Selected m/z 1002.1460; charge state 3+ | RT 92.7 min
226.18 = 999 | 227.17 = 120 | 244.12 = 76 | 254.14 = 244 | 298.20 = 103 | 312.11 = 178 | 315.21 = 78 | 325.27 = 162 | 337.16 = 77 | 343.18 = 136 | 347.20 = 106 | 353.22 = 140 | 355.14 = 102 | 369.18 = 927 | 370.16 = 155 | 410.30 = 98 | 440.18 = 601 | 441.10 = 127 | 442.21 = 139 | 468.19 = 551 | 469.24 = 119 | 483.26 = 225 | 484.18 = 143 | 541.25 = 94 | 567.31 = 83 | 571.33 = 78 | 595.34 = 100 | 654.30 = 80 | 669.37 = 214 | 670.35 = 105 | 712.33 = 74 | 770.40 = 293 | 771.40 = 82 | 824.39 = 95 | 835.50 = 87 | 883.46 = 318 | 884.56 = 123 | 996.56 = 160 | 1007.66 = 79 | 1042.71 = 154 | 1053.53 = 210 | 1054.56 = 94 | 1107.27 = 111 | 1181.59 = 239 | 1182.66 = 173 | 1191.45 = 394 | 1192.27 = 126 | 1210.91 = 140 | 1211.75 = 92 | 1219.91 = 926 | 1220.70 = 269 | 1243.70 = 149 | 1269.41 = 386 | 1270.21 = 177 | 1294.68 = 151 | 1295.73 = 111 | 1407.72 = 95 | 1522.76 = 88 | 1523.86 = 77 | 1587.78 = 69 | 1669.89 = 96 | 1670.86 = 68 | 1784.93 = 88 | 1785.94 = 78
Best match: C[Pyro-carbamidomethyl]APGVVGPAEADIDFDIIKNDNDTFTVK
Reliability: 70%
Annotation:
- y5++, 298.20
- b3+, 312.11
- y3+, 347.20
- b4+, 369.18
- b4+ M+1, 370.16
- a5+, 440.18
- b5+, 468.19
- b5+ M+1, 469.24
- b6+, 567.31
- y5+, 595.34
- y7+, 824.39
- y14++, 835.50
- y18++, 1042.71
- y9+, 1053.53
- y9+ M+1, 1054.56
- y19++, 1107.27
- y10+, 1181.59
- y10+ M+1, 1182.66
- y21++, 1191.45
- y22++, 1219.91
- y23++, 1269.41
- y11+, 1294.68
- y11+ M+1, 1295.73
- y12+, 1407.72
- y13+, 1522.76
- y13+ M+1, 1523.86
- y14+, 1669.89
- y14+ M+1, 1670.86
- y15+, 1784.93
- y15+ M+1, 1785.94

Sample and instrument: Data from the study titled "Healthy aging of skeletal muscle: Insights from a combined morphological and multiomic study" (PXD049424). Species of origin: Homo sapiens. Conditions of this sample: material: skeletal muscle biopsy; clinical group: healthy (no neuromuscular disorder); extract: whole tissue protein lysate, tryptic digest. Proteins were subjected to digestion with trypsin. Mass spectrometer Orbitrap Fusion Lumos, fragmentation HCD. Fragment tolerance: 0.5 m/z.